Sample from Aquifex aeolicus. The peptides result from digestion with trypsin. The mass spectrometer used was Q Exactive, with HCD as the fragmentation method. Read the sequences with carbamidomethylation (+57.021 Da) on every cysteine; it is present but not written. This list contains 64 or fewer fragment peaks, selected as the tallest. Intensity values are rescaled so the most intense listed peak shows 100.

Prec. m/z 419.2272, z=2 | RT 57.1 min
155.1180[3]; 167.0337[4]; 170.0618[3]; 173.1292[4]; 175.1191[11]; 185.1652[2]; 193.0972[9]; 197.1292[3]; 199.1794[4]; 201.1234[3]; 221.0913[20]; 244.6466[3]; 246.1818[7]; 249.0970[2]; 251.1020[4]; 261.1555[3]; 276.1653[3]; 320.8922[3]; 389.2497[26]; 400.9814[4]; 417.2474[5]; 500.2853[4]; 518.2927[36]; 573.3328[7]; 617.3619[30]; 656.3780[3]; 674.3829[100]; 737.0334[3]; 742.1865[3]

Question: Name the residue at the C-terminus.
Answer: Residue: threonine (T).

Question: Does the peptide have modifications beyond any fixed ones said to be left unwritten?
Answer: Modifications to report: none.

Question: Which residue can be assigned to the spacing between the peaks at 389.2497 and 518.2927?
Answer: The difference is 129.0430, which corresponds to glutamate (E), residue mass 129.0426.

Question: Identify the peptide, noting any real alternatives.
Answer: YGVELRT
Confidence: almost certain

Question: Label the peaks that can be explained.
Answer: y2+ +RT = 276.17, y3+ +L = 389.25, y4+ +E = 518.29, y5+ +V = 617.36, y6+ +G = 674.38, b2+ +YG = 221.09, y4-H2O+ = 500.29, y6-H2O+ = 656.38, a2+ = 193.10

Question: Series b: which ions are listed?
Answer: b2.

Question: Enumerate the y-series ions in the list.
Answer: y2, y3, y4, y5 and y6.

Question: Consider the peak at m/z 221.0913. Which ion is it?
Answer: mz=221.0913; ion=b2+; description=the first 2 residues (YG), charge 1+